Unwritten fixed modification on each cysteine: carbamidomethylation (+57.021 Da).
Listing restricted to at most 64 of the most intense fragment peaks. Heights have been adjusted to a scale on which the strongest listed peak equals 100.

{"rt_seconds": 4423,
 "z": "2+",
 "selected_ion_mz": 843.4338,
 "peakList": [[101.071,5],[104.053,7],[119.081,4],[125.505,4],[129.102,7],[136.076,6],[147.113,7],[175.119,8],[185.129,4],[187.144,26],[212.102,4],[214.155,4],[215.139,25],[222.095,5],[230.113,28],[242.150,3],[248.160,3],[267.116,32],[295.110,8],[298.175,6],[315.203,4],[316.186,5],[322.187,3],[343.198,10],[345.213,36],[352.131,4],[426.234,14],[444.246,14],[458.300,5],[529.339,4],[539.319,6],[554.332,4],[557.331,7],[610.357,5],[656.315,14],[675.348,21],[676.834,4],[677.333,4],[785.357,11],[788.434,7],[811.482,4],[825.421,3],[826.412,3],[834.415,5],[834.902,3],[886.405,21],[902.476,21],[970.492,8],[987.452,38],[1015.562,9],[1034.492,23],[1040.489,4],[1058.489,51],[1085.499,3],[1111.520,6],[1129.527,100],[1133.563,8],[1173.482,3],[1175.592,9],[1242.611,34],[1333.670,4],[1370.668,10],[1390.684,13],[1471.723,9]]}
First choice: TLTQIAATTEGNYFR
Match confidence: fairly confident, 90%
Mods: none; Chemical formula: C74H116N20O25; Calculated mass: 1684.8420 Da; Precursor mass error: +6.5 ppm; Intensity explained: 63%; Cleavages seen: 11 of 14; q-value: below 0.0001; Neutral mass: 1684.853 Da; Residues the ladder does not order: T1-L2, G11-Y13
Fragment matches:
y10 1129.527
y9 1058.489
y8 987.452
y11 1242.611
internal-TQ 230.113
a2 187.144
b2 215.139
y7 886.405
y5 656.315
b4 444.246
b4-18 426.234
y6 785.357
internal-LTQ 343.198
y12 1370.668
y13 1471.723
y1 175.119
b5 557.331
b3-18 298.175
b5-18 539.319
imm Y 136.076
y10-18 1111.520
b3 316.186
b6-18 610.357
imm Q 101.071
precursor-18^2 834.415
internal-TQ-18 212.102
y12-18^2 isotope 677.333
internal-IA 185.129
y12-18^2 676.834
internal-QI-28 214.155
y2 322.187
internal-QI 242.150
Probable co-eluting peptide: MYGGTCINIGCIPTK (2+, m/z 842.90): y1 147.113, y2 248.160, b2 295.110, y3 345.213, b3 352.131, y4 458.300, y6 675.348, y7 788.434, y8 902.476, y9 1015.562, y10 1175.592, y13 1390.684

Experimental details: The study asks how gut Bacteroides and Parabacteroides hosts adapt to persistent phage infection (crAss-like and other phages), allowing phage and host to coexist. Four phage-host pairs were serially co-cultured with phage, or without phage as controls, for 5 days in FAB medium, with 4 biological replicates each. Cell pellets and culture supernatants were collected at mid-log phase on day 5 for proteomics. The protease used was trypsin. Tandem mass spectra were obtained on Orbitrap Exploris 480 by means of HCD fragmentation.